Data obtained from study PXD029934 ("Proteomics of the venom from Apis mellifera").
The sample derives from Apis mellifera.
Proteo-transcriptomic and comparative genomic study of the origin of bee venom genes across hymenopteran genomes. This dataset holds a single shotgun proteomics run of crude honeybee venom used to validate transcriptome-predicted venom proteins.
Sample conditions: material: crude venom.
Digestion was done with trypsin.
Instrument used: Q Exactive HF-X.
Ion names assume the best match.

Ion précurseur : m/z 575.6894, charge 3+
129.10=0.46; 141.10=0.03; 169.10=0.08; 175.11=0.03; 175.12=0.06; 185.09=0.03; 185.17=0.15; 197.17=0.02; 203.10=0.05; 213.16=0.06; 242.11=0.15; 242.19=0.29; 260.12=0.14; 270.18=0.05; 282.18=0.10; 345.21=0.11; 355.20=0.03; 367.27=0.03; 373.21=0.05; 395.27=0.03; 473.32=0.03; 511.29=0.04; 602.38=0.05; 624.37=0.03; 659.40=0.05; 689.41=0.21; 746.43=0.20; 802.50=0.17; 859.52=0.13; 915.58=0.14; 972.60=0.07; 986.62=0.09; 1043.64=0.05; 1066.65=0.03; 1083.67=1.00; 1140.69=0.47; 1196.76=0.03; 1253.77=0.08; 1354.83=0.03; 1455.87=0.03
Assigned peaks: 129.10 is a1; 141.10 is int(PA-28); 169.10 is int(PA); 175.11 is int(TT-28); 175.12 is y1; 185.09 is int(TT-18); 203.10 is int(TT); 242.11 is int(TTG-18); 242.19 is a2; 260.12 is int(TTG); 270.18 is b2; 282.18 is int(LPA); 373.21 is int(LTTG); 395.27 is int(LPAL); 511.29 is b5-18; 602.38 is y4; 624.37 is b6-18; 689.41 is y5; 802.50 is y6; 915.58 is y7; 986.62 is y8; 1066.65 is y9-17; 1083.67 is y9; 1196.76 is y10; 1253.77 is y11; 1354.83 is y12; 1455.87 is y13
Proposed sequence: [+57.0215]-VLTTGLPALISWIKR
Probability correct: 35%